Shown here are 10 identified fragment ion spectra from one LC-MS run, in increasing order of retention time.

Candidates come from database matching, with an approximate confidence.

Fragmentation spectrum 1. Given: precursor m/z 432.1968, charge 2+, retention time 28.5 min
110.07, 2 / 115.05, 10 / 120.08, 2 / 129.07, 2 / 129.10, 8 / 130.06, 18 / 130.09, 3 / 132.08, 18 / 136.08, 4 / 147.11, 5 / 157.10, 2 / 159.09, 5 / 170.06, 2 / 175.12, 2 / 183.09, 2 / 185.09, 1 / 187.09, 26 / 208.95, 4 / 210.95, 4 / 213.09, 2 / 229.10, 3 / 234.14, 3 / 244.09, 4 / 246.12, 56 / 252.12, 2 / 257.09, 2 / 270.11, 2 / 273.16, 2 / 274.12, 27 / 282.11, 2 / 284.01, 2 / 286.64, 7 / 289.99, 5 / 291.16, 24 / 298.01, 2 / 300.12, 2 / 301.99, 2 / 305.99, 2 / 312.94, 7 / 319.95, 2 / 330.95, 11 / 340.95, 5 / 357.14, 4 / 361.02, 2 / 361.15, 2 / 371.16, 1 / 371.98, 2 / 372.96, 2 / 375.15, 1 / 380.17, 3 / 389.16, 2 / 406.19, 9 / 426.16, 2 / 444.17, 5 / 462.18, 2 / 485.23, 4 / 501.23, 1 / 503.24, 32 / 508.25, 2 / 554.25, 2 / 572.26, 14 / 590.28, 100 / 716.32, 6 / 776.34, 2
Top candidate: SWSPDGSK
Confidence: 99%
Alternative assignments: n/a
Intensity explained: 65%
Protein: U5 small nuclear ribonucleoprotein 40 kDa protein (SNRNP40, Q96DI7)
Peak labels: y1-18 129.10 | y1-17 130.09 | y1 147.11 | int SP-28 157.10 | Imm-W 159.09 | int SP 185.09 | int PD 213.09 | y2 234.14 | a2 246.12 | y5^2 252.12 | int PDG 270.11 | y3-18 273.16 | b2 274.12 | int SPD-18 282.11 | y6-18^2 286.64 | y3 291.16 | int SPD 300.12 | int SPDG 357.14 | b3 361.15 | y7-17^2 380.17 | y4-17 389.16 | y4 406.19 | y5-18 485.23 | y5 503.24 | y6-18 572.26 | y6 590.28

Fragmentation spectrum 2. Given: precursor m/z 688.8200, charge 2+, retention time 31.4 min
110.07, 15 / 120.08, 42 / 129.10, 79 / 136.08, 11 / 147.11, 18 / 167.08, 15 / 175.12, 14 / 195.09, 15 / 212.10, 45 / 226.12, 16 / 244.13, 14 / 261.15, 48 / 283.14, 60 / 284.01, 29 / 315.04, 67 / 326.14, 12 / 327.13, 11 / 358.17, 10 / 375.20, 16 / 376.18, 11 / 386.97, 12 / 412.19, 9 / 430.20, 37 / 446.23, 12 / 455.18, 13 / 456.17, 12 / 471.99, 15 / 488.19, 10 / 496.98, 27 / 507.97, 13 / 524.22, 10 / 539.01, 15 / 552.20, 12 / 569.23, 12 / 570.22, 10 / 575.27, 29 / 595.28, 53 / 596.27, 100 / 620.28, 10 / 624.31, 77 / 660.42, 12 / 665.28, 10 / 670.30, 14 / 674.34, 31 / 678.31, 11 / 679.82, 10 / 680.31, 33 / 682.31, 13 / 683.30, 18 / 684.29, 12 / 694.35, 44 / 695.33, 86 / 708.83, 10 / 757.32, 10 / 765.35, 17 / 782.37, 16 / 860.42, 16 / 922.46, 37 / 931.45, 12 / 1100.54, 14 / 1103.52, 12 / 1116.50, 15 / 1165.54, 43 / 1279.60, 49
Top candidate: PNNENIVGYN[+0.9840]NK
Confidence: 95%
Alternative assignments: n/a
Intensity explained: 44%
Protein: Pre-mRNA-processing-splicing factor 8 (PRPF8, Q6P2Q9)
Peak labels: y1-18 129.10 | Imm-Y 136.08 | y1 147.11 | b2 212.10 | y2-17 244.13 | y2 261.15 | b3 326.14 | y3-18 358.17 | y3 376.18 | b4 455.18 | b5-17 552.20 | b5 569.23 | y5 596.27 | b6-17 665.28 | y6-17 678.31 | parent-18^2 679.82 | parent-17^2 680.31 | b6 682.31 | y6 695.33 | y8 922.46 | b10 1116.50 | y10 1165.54 | y11 1279.60

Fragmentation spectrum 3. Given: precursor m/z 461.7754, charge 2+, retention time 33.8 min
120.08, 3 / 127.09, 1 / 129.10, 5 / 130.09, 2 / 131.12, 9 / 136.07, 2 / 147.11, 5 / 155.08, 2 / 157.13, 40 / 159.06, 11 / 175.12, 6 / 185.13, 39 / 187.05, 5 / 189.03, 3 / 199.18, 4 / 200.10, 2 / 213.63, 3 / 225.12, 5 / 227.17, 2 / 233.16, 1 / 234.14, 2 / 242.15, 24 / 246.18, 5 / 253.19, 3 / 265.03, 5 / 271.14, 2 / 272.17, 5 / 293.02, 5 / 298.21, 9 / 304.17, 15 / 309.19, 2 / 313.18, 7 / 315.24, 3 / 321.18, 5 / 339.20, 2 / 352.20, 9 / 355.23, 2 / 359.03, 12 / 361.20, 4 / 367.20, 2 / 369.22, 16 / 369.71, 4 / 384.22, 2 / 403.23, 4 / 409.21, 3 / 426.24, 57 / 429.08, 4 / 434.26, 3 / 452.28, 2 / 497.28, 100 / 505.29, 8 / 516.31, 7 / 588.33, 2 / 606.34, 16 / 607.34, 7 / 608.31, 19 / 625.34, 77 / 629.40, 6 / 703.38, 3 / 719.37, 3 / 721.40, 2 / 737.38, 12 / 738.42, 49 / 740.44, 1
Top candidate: ALLQAGPPR
Confidence: 99%
Alternative assignments: n/a
Intensity explained: 72%
Protein: U5 small nuclear ribonucleoprotein 40 kDa protein (SNRNP40, Q96DI7)
Peak labels: int GP-28 127.09 | int GP 155.08 | a2 157.13 | y1 175.12 | b2 185.13 | int LL-28 199.18 | int QA 200.10 | y4^2 213.63 | int LL 227.17 | int LQ 242.15 | y2 272.17 | b3 298.21 | int LQA 313.18 | y3-17 352.20 | int LLQ 355.23 | y7-17^2 361.20 | y3 369.22 | y7^2 369.71 | y4-17 409.21 | y4 426.24 | y5 497.28 | y6-17 608.31 | y6 625.34 | y7-17 721.40 | y7 738.42

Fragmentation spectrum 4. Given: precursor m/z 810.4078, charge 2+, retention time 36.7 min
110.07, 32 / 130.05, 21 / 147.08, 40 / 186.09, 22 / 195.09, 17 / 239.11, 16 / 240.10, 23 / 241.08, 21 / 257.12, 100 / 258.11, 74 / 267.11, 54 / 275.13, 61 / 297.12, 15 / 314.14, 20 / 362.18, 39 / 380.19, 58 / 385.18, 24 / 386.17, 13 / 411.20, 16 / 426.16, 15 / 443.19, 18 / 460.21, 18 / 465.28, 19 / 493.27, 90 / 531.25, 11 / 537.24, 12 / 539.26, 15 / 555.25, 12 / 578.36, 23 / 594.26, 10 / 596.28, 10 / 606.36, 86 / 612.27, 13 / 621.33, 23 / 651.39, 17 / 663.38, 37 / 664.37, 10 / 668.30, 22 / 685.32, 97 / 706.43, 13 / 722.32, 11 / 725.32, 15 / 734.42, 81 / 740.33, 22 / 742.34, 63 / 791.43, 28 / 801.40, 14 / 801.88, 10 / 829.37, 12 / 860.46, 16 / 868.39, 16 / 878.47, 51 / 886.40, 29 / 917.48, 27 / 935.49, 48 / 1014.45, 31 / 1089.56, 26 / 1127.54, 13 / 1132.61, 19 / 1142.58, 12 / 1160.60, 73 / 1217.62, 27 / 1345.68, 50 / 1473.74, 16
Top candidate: HELLLGAGSGPGAGQQQ
Confidence: 99%
Alternative assignments: n/a
Intensity explained: 88%
Protein: U5 small nuclear ribonucleoprotein 40 kDa protein (SNRNP40, Q96DI7)
Peak labels: Imm-H 110.07 | y1-17 130.05 | y1 147.08 | int GQ 186.09 | a2 239.11 | y2-18 257.12 | y2-17 258.11 | b2 267.11 | y2 275.13 | int GQQ 314.14 | b3-18 362.18 | b3 380.19 | y3-18 385.18 | y3-17 386.17 | int PGAGQ 411.20 | y4-17 443.19 | y4 460.21 | a4 465.28 | b4 493.27 | y5 531.25 | int PGAGQQ 539.26 | a5 578.36 | b5 606.36 | b6 663.38 | y7-17 668.30 | y7 685.32 | a7 706.43 | y8-17 725.32 | b7 734.42 | y8 742.34 | b8 791.43 | parent-18^2 801.40 | y9 829.37 | b9-18 860.46 | y10-18 868.39 | b9 878.47 | y10 886.40 | b10-18 917.48 | b10 935.49 | y12 1014.45 | b12 1089.56 | y13 1127.54 | a13 1132.61 | b13-18 1142.58 | b13 1160.60 | b14 1217.62 | b15 1345.68 | b16 1473.74

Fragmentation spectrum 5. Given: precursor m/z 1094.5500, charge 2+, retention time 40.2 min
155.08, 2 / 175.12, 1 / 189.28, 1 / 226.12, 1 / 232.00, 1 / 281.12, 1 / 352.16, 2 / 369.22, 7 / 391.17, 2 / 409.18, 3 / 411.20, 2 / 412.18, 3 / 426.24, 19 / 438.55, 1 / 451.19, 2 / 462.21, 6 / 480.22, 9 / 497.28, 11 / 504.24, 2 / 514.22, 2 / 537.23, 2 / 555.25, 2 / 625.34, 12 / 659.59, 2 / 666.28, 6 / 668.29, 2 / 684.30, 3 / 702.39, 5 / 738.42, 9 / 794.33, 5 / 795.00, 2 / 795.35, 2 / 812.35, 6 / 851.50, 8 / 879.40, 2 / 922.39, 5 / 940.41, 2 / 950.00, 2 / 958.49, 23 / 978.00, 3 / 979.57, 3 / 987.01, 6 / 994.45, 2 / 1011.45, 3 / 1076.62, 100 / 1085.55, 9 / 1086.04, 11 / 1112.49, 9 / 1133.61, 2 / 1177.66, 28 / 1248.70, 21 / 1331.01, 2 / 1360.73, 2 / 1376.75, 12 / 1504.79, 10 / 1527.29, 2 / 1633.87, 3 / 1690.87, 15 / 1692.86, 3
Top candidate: AGSGPGAGQ[+0.9840]QQATPGALLQAGPPR
Confidence: 98%
Alternative assignments: n/a
Intensity explained: 89%
Protein: U5 small nuclear ribonucleoprotein 40 kDa protein (SNRNP40, Q96DI7)
Peak labels: int GP 155.08 | y1 175.12 | int PGA 226.12 | b5-18 352.16 | y3 369.22 | b6-18 409.18 | int PGAGQ[+0.9840] 412.18 | y4 426.24 | b7-18 480.22 | y5 497.28 | b8-18 537.23 | b8 555.25 | y6 625.34 | b9-18 666.28 | b9 684.30 | y7 738.42 | b10-18 794.33 | b10 812.35 | y8 851.50 | b11-18 922.39 | b11 940.41 | y20-17^2 950.00 | y20^2 958.49 | y21-18^2 978.00 | y10 979.57 | y21^2 987.01 | b12 1011.45 | y11 1076.62 | parent-18^2 1085.55 | parent-17^2 1086.04 | b13 1112.49 | y12 1177.66 | y13 1248.70 | y14 1376.75 | y15 1504.79 | y16 1633.87 | y17 1690.87

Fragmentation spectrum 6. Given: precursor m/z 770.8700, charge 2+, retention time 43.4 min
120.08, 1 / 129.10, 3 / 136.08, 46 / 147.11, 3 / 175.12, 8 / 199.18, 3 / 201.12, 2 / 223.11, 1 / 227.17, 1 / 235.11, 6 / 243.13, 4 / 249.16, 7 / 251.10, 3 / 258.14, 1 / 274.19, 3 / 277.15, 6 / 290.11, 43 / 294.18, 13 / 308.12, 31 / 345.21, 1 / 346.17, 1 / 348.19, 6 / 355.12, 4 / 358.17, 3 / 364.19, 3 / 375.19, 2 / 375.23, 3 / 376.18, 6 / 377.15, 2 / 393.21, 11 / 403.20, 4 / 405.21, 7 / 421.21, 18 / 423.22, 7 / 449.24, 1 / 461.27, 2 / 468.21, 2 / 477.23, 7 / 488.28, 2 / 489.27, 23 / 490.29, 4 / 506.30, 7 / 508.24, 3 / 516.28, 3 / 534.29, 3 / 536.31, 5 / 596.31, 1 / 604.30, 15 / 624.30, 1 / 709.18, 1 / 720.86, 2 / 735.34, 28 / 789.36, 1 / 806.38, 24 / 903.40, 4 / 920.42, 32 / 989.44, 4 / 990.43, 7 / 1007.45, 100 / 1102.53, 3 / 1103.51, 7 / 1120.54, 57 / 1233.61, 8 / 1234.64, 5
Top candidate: GSYLLSNAMDNTVR
Confidence: 99%
Alternative assignments: n/a
Intensity explained: 83%
Protein: U5 small nuclear ribonucleoprotein 40 kDa protein (SNRNP40, Q96DI7)
Peak labels: Imm-Y 136.08 | y1 175.12 | int LL-28 199.18 | int LS 201.12 | int SY-28 223.11 | int LL 227.17 | int YL-28 249.16 | int SY 251.10 | y2 274.19 | int YL 277.15 | b3-18 290.11 | b3 308.12 | int SYL-18 346.17 | int SYL 364.19 | y3 375.23 | a4 393.21 | b4-18 403.20 | b4 421.21 | y4 489.27 | a5 506.30 | b5-18 516.28 | b5 534.29 | y5 604.30 | y6 735.34 | y7-17 789.36 | y7 806.38 | y8-17 903.40 | y8 920.42 | y9-18 989.44 | y9-17 990.43 | y9 1007.45 | y10-18 1102.53 | y10-17 1103.51 | y10 1120.54 | y11 1233.61

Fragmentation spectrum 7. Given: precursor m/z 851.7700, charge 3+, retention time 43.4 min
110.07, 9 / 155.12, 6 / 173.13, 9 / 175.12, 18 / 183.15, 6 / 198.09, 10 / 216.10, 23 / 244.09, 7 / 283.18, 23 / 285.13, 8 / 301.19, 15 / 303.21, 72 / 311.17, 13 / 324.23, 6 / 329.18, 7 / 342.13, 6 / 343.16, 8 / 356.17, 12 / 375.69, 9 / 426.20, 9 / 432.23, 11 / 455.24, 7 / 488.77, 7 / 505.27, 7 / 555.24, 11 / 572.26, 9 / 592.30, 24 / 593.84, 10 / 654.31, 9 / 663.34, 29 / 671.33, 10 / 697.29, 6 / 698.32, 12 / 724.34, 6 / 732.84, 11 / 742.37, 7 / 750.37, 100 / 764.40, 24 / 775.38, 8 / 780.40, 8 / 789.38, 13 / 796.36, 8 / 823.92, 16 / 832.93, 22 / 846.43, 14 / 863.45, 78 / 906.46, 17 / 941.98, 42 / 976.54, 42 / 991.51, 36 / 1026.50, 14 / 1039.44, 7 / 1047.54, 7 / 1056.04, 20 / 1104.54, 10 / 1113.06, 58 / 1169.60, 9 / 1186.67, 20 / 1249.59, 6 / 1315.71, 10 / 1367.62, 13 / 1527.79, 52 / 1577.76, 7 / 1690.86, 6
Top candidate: AGSINEVAFHPDEPIIISASSDKR
Confidence: 99%
Alternative assignments: n/a
Intensity explained: 89%
Protein: U5 small nuclear ribonucleoprotein 40 kDa protein (SNRNP40, Q96DI7)
Peak labels: Imm-H 110.07 | y1 175.12 | b3-18 198.09 | b3 216.10 | int NE 244.09 | int FH 285.13 | a4 301.19 | y2 303.21 | b4-18 311.17 | int PII 324.23 | b4 329.18 | int PDE 342.13 | int NEV 343.16 | int AFH 356.17 | y7^2 375.69 | b5-17 426.20 | y8^2 432.23 | int VAFH 455.24 | y9^2 488.77 | y4 505.27 | b6-17 555.24 | b6 572.26 | y5 592.30 | y11^2 593.84 | b7-17 654.31 | y6 663.34 | b7 671.33 | b14^2 732.84 | b8 742.37 | y7 750.37 | y14^2 764.40 | b15^2 789.38 | y15-18^2 823.92 | y15^2 832.93 | y8-17 846.43 | y8 863.45 | y16^2 906.46 | y17^2 941.98 | y9 976.54 | y18^2 991.51 | b10 1026.50 | y19^2 1056.04 | y20-17^2 1104.54 | y20^2 1113.06 | y21^2 1169.60 | y11 1186.67 | y12 1315.71 | b13 1367.62 | y14 1527.79 | b15 1577.76

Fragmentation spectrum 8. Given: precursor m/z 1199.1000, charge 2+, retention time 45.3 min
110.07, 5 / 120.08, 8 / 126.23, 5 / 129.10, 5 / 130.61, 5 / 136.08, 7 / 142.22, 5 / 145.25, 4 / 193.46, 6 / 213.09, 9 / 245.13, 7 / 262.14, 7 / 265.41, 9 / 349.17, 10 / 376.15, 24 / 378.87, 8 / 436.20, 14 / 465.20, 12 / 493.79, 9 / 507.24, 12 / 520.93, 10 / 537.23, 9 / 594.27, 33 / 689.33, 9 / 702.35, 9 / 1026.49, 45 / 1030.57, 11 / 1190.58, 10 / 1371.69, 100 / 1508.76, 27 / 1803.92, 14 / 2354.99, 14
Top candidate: AGSINEVAFHPDEPIIISASSDK
Confidence: 90%
Alternative assignments: n/a
Intensity explained: 67%
Protein: U5 small nuclear ribonucleoprotein 40 kDa protein (SNRNP40, Q96DI7)
Peak labels: Imm-H 110.07 | Imm-F 120.08 | y1-18 129.10 | int PD 213.09 | y2 262.14 | y3 349.17 | y4 436.20 | y5 507.24 | y6 594.27 | b10 1026.49 | y10 1030.57 | parent-17^2 1190.58 | y13 1371.69 | y14 1508.76 | b17 1803.92

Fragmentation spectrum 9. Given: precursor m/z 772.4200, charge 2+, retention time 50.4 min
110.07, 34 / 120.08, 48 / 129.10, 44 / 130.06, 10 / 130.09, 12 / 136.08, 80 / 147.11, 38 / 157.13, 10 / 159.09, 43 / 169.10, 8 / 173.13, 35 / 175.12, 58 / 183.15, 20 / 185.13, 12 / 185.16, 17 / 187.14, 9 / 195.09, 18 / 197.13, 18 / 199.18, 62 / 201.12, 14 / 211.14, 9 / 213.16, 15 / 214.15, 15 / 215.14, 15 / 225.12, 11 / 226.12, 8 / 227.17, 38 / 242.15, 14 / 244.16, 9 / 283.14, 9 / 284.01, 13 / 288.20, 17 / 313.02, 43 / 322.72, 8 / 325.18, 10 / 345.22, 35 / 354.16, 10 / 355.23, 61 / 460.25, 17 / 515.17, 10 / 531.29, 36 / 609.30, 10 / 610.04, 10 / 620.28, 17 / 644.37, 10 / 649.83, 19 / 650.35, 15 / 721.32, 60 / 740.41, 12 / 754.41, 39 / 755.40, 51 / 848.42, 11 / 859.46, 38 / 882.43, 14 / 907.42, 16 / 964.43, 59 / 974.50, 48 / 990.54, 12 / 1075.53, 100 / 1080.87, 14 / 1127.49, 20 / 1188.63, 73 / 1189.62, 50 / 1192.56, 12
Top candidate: LLQLTDSQIADVAR as its M+1 isotope
Confidence: 90%
Alternative assignments: n/a
Intensity explained: 46%
Protein: U5 small nuclear ribonucleoprotein 200 kDa helicase (SNRNP200, O75643)
Peak labels: int IA-28 157.13 | y1 175.12 | int IA 185.13 | int LT-28 187.14 | int LT-18 197.13 | a2 199.18 | int LQ-28 214.15 | int LT 215.14 | b2 227.17 | int LQ 242.15 | y3 345.22 | b3 355.23 | y4 460.25 | y5 531.29 | y6 644.37 | y12-18^2 649.83 | b7-17 754.41 | y7-17 755.40 | y8 859.46 | y9 974.50 | y10 1075.53 | y11 1188.63

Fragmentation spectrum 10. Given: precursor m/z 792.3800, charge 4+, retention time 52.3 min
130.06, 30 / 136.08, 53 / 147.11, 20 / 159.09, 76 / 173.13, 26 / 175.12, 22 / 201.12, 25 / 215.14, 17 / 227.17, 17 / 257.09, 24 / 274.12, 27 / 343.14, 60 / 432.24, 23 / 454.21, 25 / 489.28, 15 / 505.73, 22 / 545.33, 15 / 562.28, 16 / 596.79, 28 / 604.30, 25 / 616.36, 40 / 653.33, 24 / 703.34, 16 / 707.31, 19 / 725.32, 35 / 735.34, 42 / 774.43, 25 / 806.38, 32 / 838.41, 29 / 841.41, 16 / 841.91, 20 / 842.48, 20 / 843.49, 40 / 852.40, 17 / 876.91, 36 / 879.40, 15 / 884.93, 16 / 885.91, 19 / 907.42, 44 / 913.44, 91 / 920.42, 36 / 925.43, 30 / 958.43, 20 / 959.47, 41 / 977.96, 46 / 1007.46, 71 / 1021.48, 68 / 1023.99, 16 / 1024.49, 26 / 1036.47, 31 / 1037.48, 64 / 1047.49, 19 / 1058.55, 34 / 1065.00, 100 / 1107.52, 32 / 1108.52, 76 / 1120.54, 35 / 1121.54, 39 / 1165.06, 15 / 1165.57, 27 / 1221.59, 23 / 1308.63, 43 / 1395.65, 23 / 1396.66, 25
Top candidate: GHADSVTGLSLSSEGSYLLSNAMDNTVRVW
Confidence: 90%
Alternative assignments: n/a
Intensity explained: 40%
Protein: U5 small nuclear ribonucleoprotein 40 kDa protein (SNRNP40, Q96DI7)
Peak labels: Imm-Y 136.08 | Imm-W 159.09 | b10-18^2 454.21 | y12^2 703.34 | b8-18 707.31 | b8 725.32 | y6 774.43 | b9 838.41 | y14^2 841.41 | y14^2 isotope 841.91 | y15^2 884.93 | b10-18 907.42 | y16^2 913.44 | b10 925.43 | y17^2 977.96 | y18^2 1021.48 | y19^2 1065.00 | b12-18 1107.52 | y20^2 1121.54 | y21^2 1165.06 | y21^2 isotope 1165.57 | y22^2 1221.59

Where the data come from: Taxon: Homo sapiens. The fragmentation method was HCD.